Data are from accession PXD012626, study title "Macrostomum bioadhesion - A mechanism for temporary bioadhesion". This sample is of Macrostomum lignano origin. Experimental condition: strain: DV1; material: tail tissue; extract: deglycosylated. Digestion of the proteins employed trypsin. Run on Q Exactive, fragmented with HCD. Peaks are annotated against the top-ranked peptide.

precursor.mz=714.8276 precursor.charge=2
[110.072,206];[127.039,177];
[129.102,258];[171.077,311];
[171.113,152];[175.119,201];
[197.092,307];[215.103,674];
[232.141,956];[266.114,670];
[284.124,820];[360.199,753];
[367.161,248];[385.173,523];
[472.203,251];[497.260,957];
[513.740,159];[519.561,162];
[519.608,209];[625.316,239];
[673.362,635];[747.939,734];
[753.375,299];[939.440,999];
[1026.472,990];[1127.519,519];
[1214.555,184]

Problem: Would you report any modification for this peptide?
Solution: Yes. Present: acetylation on the N-terminus.

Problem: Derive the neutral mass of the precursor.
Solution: 1427.641 Da [(m/z − 1.00728) × 2].

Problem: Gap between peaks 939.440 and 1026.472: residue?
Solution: Gap: 87.032 | Match: serine (S) | Residue mass: 87.032

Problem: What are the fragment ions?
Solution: immonium H = 110.072 | y1 = 175.119 | b2-H2O = 197.092 | b2 = 215.103 | y2 = 232.141 | b3-H2O = 284.124 | y3 = 360.199 | b4-H2O = 385.173 | b5-H2O = 472.203 | y4 = 497.260 | y9++ = 513.740 | y5 = 625.316 | y6 = 753.375 | y8 = 939.440 | y9 = 1026.472 | y10 = 1127.519 | y11 = 1214.555

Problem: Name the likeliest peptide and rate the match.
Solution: [Acetyl]-ATSTSGEQQHQGR
ID confidence: 99%

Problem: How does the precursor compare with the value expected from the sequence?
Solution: Calc. m/z 714.8267, error +1.2 ppm.

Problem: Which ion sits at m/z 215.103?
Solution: m/z 215.103, ion b2, the first 2 residues (AT), charge 1+.

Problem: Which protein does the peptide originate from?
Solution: Uncharacterized protein (BOX15_Mlig014684g1, A0A267G8E5), residues 2 to 14.

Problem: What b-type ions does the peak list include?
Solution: b2.